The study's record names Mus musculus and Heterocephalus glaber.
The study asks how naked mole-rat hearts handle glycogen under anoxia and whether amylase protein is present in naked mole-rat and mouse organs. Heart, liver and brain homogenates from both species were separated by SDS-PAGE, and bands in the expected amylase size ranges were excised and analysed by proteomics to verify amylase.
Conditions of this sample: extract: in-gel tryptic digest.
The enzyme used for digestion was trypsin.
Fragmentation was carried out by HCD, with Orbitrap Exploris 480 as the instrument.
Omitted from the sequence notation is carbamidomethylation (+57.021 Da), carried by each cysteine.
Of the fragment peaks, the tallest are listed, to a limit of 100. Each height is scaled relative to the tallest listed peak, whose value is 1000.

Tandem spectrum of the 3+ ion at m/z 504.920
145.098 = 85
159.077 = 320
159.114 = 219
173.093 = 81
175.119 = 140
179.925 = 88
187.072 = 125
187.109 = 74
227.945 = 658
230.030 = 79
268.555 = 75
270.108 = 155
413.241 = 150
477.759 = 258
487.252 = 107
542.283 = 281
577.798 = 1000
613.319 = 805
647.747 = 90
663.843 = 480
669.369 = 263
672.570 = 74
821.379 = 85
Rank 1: DATAAEERPSAAPAR
Probability correct: 0.99
Modified residues: none
Molecular formula: C61H101N21O24
Matched intensity: 73%
Backbone bonds with an ion: 8 of 14
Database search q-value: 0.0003
Neutral mass: 1511.738 Da
Peak identities:
y1	175.119
y7	669.369
y8++	413.241
y9++	477.759
y10++	542.283
y11++	577.798
y12++	613.319
y13++	663.843
b2	187.072
b3-H2O	270.108
a2	159.077
int(AT-CO)	145.098
int(AT)	173.093